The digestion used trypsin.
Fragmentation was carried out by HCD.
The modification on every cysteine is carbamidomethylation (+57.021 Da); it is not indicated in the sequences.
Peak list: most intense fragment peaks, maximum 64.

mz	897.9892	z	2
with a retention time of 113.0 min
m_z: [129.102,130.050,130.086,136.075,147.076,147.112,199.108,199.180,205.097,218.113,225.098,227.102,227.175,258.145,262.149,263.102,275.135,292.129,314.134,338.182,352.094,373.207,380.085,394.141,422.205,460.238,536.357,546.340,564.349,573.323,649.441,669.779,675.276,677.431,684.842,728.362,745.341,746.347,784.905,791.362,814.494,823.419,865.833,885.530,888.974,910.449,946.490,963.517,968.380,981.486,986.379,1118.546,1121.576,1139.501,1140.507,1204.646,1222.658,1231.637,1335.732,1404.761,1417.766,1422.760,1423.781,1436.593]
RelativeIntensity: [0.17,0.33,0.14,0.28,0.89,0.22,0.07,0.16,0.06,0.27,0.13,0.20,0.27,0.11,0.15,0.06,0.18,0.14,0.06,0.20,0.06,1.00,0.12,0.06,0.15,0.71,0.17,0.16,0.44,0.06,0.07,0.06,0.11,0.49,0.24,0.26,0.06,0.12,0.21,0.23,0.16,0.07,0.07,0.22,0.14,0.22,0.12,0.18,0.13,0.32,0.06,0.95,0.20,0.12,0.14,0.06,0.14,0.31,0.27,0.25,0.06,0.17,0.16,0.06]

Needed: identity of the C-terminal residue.
K, that is, lysine.

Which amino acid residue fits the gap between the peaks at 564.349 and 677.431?
The peaks are 113.082 apart, matching leucine or isoleucine (L/I) with residue mass 113.084.

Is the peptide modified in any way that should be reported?
No, nothing to report.

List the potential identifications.
LLLSHIHASSYISPEK, 0.99

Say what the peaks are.
147.112: y1 | 373.207: y3 | 460.238: y4 | 573.323: y5 | 823.419: y7 | 910.449: y8 | 981.486: y9 | 1118.546: y10 | 1231.637: y11 | 684.842: y12++ | 728.362: y13++ | 784.905: y14++ | 227.175: b2 | 564.349: b5 | 677.431: b6 | 814.494: b7 | 885.530: b8 | 1222.658: b11 | 1335.732: b12 | 1422.760: b13 | 129.102: y1-H2O | 130.086: y1-NH3 | 258.145: y2-H2O | 546.340: b5-H2O | 1204.646: b11-H2O | 1404.761: b13-H2O | 199.180: a2 | 536.357: a5 | 649.441: a6 | 888.974: precursor-H2O++ | 199.108: internal PE-CO | 225.098: internal SH | 227.102: internal PE | 314.134: internal SPE | 338.182: internal LSH | 136.075: imm. Y